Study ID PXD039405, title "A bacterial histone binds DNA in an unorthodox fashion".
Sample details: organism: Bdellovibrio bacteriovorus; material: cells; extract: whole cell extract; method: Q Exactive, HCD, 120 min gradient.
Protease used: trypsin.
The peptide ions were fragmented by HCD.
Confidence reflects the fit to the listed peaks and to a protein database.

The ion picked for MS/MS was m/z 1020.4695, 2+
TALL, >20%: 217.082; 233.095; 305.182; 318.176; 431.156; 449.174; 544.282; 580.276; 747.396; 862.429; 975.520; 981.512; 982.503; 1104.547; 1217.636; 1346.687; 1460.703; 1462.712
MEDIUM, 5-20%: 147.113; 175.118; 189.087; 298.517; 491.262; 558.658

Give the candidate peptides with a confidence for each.
SEMTMNEIEIDSNQLSAK - high

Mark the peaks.
147.113: y1; 305.182: y3; 747.396: y7; 862.429: y8; 975.520: y9; 1104.547: y10; 1217.636: y11; 1346.687: y12; 1460.703: y13; 217.082: b2; 449.174: b4; 431.156: b4-H2O; 189.087: a2; 233.095: internal MT

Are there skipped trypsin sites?
The peptide contains none.

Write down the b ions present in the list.
b2 and b4.